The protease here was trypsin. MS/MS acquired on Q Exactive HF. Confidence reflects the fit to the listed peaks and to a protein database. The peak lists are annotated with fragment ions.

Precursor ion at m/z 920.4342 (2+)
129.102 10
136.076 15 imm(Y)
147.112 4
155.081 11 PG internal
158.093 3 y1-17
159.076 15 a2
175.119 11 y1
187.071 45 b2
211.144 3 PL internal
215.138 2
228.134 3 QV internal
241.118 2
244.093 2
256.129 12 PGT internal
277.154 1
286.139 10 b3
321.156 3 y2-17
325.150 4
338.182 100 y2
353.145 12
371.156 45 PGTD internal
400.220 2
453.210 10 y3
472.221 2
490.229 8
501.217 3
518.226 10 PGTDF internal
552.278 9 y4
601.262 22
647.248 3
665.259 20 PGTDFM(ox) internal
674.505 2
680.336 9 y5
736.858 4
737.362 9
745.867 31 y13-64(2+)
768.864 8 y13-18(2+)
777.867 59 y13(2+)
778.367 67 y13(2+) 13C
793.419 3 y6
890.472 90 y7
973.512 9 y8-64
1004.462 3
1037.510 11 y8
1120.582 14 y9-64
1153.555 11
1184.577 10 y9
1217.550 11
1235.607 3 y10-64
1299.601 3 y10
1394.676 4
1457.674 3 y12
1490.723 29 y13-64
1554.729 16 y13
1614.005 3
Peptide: DAVPGTDFM(ox)PLQVDYR, probability 0.99
Mods: oxidation on M9; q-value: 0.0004; Residues whose order the peaks leave open: D1-A2, G5-T6